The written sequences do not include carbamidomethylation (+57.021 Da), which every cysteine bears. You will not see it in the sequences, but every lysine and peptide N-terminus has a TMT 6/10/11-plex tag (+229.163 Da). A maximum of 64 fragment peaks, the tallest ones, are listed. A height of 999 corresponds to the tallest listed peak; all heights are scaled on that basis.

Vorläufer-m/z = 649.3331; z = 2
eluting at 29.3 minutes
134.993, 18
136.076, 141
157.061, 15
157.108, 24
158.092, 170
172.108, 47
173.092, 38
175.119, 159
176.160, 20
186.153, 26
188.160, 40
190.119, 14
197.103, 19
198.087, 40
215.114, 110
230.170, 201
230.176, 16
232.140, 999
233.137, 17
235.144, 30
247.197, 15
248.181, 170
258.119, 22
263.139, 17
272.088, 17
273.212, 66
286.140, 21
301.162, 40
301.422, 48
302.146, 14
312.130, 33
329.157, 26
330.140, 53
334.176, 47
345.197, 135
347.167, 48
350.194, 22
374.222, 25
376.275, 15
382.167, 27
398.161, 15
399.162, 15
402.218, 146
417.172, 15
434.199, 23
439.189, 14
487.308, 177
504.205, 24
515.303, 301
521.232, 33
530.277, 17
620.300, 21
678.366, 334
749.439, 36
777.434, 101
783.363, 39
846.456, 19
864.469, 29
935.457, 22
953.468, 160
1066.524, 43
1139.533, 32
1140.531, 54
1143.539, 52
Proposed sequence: DGLYVSSN(deam)GR
Match probability: 99%
Mods: deamidation on N8; Elemental formula: C52[13C]4H89N14[15N]O20; Theoretical neutral mass: 1296.6513 Da; Error: +0.3 ppm; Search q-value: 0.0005; Source protein: Centrosomal protein of 170 kDa protein B (Cep170b, Q80U49); Protein positions: 824-833; Species: Mus musculus; Stretches of unproven order: none
Explained peaks: 175.119: y1; 232.140: y2; 347.167: y3; 434.199: y4; 521.232: y5; 620.300: y6; 783.363: y7; 953.468: y9; 345.197: b1; 402.218: b2; 515.303: b3; 678.366: b4; 777.434: b5; 864.469: b6; 1066.524: b8; 157.108: y1-H2O; 158.092: y1-NH3; 215.114: y2-NH3; 329.157: y3-H2O; 330.140: y3-NH3; 417.172: y4-NH3; 504.205: y5-NH3; 935.457: y9-H2O; 846.456: b6-H2O; 374.222: a2; 487.308: a3; 749.439: a5; 235.144: int YV-CO; 263.139: int YV; 334.176: int GLY; 136.076: immonium Y; 230.170: whole tag

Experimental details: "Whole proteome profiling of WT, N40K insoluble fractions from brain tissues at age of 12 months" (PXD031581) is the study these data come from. The sample was taken from Mus musculus. The sample: run type: fraction series; material: hippocampus; time: 12 months of age; extract: RIPA-insoluble fraction (8 M urea, 2% SDS); tmt mix: wild type and N40K transgenic; fraction: 29. Digestion enzyme: trypsin. Run on Q Exactive HF, fragmented with HCD.